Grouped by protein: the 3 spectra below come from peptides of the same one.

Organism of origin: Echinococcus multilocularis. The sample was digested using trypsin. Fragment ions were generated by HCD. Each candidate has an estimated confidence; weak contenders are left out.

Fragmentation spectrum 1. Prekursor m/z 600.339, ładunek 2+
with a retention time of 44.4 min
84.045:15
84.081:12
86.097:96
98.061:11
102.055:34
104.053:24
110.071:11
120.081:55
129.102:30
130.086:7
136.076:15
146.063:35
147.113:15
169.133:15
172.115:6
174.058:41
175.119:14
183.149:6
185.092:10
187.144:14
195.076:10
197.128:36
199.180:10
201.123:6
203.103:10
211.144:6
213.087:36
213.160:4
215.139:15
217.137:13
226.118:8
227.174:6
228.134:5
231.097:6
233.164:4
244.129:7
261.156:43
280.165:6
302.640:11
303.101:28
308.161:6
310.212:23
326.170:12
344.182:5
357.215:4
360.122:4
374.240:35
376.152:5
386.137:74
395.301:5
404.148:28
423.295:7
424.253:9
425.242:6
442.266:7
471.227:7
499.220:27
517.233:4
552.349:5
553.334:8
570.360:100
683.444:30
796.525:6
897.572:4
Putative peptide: (+42.01)-METLIPVINK [0.99]
Fragment annotation: {"84.045": "E-18 immonium", "84.081": "K-17 immonium", "86.097": "L/I immonium", "102.055": "E immonium", "104.053": "M immonium", "129.102": "y_1-18", "130.086": "y_1-17", "146.063": "a_1", "147.113": "y_1", "169.133": "internal-PV-28", "174.058": "b_1", "183.149": "internal-IP-28", "187.144": "internal-TL-28", "197.128": "internal-PV", "199.180": "internal-LI-28", "203.103": "internal-ET-28", "211.144": "internal-IP", "213.087": "internal-ET-18", "213.160": "internal-VI", "215.139": "internal-TL", "227.174": "internal-LI", "228.134": "internal-IN", "231.097": "internal-ET", "244.129": "y_2-17", "261.156": "y_2", "303.101": "b_2", "310.212": "internal-IPV", "326.170": "internal-ETL-18", "344.182": "internal-ETL", "357.215": "y_3-17", "374.240": "y_3", "376.152": "a_3", "386.137": "b_3-18", "404.148": "b_3", "423.295": "internal-LIPV", "424.253": "internal-PVIN", "499.220": "b_4-18", "517.233": "b_4", "553.334": "y_5-17", "570.360": "y_5", "683.444": "y_6", "796.525": "y_7", "897.572": "y_8"}

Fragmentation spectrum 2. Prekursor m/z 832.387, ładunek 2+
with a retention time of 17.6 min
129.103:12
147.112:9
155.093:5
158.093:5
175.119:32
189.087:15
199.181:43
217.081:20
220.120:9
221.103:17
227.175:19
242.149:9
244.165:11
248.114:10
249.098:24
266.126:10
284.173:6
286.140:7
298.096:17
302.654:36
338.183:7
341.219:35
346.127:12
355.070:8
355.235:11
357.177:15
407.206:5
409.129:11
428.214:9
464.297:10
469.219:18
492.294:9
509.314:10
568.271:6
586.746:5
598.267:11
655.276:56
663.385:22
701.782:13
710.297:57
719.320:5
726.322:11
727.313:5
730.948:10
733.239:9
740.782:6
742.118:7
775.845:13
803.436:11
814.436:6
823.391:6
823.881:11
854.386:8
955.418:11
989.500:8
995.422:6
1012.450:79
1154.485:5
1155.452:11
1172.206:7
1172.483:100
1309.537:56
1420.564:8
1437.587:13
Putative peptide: IIQHC(+57.02)GTQQEMYR [0.99]
Fragment annotation: {"158.093": "y_1-17", "175.119": "y_1", "199.181": "a_2", "227.175": "b_2", "242.149": "internal-IQ", "266.126": "internal-QH", "298.096": "internal-HC(+57.02)", "338.183": "y_2", "355.235": "b_3", "464.297": "a_4", "469.219": "y_3", "492.294": "b_4", "586.746": "y_9^2", "598.267": "y_4", "655.276": "y_10^2", "710.297": "y_11-18^2", "726.322": "y_5", "775.845": "y_12^2", "823.391": "parent-18^2", "823.881": "parent-17^2", "854.386": "y_6", "955.418": "y_7", "995.422": "y_8-17", "1012.450": "y_8", "1154.485": "y_9-18", "1155.452": "y_9-17", "1172.483": "y_9", "1309.537": "y_10", "1420.564": "y_11-17", "1437.587": "y_11"}

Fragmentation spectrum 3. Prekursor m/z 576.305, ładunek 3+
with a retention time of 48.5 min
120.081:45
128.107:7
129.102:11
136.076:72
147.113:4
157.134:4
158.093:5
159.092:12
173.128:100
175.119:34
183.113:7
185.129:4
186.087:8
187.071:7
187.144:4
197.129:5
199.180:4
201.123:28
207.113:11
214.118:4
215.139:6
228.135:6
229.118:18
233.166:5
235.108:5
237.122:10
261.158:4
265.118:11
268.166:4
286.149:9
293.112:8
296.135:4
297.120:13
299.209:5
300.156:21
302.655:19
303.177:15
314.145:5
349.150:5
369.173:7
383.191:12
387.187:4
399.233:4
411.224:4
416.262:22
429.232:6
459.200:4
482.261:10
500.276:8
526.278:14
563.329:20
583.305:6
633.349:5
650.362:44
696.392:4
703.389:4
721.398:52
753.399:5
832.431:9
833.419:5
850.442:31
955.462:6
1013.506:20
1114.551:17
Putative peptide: SIIDALTYEASFLQR [0.99]
Fragment annotation: {"120.081": "F immonium", "136.076": "Y immonium", "157.134": "internal-AL-28", "158.093": "y_1-17", "173.128": "a_2", "175.119": "y_1", "183.113": "b_2-18", "185.129": "internal-AL", "187.071": "internal-DA", "187.144": "internal-LT-28", "197.129": "internal-LT-18", "201.123": "b_2", "207.113": "internal-SF-28", "215.139": "internal-LT", "229.118": "internal-ID", "233.166": "internal-FL-28", "235.108": "internal-SF", "237.122": "internal-TY-28", "261.158": "internal-FL", "265.118": "internal-TY", "286.149": "y_2-17", "293.112": "internal-YE", "300.156": "internal-IDA", "303.177": "y_2", "399.233": "y_3-17", "411.224": "b_4-18", "416.262": "y_3", "429.232": "b_4", "482.261": "b_5-18", "500.276": "b_5", "563.329": "y_4", "650.362": "y_5", "696.392": "b_7-18", "703.389": "y_6-18", "721.398": "y_6", "832.431": "y_7-18", "833.419": "y_7-17", "850.442": "y_7", "1013.506": "y_8", "1114.551": "y_9"}

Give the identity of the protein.
dynamin GTPase (EmuJ_000236900, A0A087W1E3).

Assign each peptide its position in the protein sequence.
METLIPVINK (1-10), SIIDALTYEASFLQR (256-270), IIQHCGTQQEMYR (441-453).

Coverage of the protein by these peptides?
Covered residues: 38/708 (5%).